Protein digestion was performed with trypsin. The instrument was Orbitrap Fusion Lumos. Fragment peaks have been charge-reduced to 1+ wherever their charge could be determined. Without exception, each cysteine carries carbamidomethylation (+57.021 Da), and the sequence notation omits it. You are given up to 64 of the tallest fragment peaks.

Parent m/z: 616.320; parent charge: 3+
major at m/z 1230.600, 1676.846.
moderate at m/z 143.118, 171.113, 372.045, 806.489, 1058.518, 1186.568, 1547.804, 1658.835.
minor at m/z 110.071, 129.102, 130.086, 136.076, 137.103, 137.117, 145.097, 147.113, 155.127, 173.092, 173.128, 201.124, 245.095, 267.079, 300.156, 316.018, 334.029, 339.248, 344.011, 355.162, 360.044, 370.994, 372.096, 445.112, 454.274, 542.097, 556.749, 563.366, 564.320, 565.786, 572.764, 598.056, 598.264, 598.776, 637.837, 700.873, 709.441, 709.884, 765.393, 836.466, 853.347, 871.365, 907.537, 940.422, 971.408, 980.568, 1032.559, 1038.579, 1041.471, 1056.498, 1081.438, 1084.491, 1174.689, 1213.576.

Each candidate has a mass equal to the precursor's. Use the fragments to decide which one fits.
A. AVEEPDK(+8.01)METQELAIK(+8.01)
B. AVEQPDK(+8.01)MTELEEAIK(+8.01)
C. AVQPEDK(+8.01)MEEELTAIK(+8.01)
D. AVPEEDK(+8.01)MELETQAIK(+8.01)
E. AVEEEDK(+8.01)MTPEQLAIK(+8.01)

It is E, AVEEEDK(+8.01)MTPEQLAIK(+8.01). b and y ions with a match: 8 for A, 6 for B, 4 for C, 4 for D and 15 for E.

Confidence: 99%
Marked peaks:
y1 +K(+8.01)	155.127
y3 +AI	339.248
y6 +EQL	709.441
y7 +P	806.489
y8 +T	907.537
y8^2	454.274
y9 +M	1038.579
y10 +K(+8.01)	1174.689
y12^2 +ED	709.884
y13 +E	1547.804
y14 +E	1676.846
b2 +AV	171.113
b3 +E	300.156
b8	940.422
b9 +T	1041.471
y1-18	137.117
y5-17	563.366
y12-18^2	700.873
y13-18^2	765.393
y14-18	1658.835
a2	143.118
int. PEQ	355.162